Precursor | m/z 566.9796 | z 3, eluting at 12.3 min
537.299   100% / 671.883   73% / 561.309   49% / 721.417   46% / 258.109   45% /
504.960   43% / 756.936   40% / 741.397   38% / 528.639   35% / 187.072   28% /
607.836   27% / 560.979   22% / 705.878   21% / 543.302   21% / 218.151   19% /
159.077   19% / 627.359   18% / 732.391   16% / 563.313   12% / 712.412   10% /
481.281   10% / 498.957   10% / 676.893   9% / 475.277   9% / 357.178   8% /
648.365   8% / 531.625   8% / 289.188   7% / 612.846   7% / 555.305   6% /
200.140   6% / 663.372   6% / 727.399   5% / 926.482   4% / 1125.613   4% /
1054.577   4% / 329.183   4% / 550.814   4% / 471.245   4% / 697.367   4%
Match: DAAVKNARDNLNKAKA 0.99
Calculated mass: 1697.9173 Da
Intensity explained: 72%
Cleavages seen: 9 of 15
Precursor neutral mass: 1697.917 Da
Order not shown by the fragments: A7-D9, N10-K13, K15-A16
Peak labels: 159.077 [a2]; 187.072 [b2]; 200.140 [y2-H2O]; 218.151 [y2]; 258.109 [b3]; 289.188 [y3]; 329.183 [a4]; 357.178 [b4]; 471.245 [b9^2]; 481.281 [y13^3]; 504.960 [y14^3]; 528.639 [y15^3]; 550.814 [y10^2]; 560.979 [precursor-H2O^3]; 561.309 [precursor-NH3^3]; 607.836 [y11^2]; 663.372 [y12-NH3^2]; 671.883 [y12^2]; 697.367 [b13-NH3^2]; 705.878 [b13^2]; 712.412 [y13-H2O^2]; 721.417 [y13^2]; 732.391 [b14-H2O^2]; 741.397 [b14^2]; 756.936 [y14^2]

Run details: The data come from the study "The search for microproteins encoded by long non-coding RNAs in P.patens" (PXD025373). This one is from Physcomitrium patens. Sample details: material: gametophore; extract: endogenous peptides. There was no protease digestion in this experiment. Data were collected with HCD fragmentation on Q Exactive HF.